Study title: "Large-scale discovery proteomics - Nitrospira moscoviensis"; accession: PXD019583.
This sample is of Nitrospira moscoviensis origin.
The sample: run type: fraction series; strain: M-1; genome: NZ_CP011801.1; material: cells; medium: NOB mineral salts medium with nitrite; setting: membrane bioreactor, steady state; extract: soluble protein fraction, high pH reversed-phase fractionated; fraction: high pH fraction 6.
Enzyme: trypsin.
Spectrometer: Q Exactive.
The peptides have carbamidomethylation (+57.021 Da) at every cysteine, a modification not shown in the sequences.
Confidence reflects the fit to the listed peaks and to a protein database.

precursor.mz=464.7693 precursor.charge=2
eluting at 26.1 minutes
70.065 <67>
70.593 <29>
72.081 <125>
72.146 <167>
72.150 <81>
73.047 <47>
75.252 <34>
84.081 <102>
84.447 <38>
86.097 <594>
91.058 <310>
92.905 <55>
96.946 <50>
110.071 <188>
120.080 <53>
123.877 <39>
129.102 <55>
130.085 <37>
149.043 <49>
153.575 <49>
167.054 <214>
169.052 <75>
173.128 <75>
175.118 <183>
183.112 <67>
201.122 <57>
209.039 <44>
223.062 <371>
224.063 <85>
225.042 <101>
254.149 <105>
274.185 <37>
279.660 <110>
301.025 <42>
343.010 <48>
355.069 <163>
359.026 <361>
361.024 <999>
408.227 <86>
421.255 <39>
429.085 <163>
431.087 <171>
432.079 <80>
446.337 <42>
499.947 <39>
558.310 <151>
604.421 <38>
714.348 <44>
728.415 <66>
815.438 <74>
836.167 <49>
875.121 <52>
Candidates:
1. ISAVHFVR (very high, 99%)
PTMs: none | Mass error: -5.4 ppm | Backbone bonds with an ion: 6 of 7 | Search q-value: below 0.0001 | Precursor neutral mass: 927.524 Da
Assigned peaks:
72.08 → V immonium
86.10 → L/I immonium
110.07 → H immonium
120.08 → F immonium
173.13 → a2
175.12 → y1
183.11 → b2-H2O
201.12 → b2
254.15 → b3-H2O
274.19 → y2
279.66 → y4++
408.23 → y7++
421.26 → y3
558.31 → y4
728.42 → y6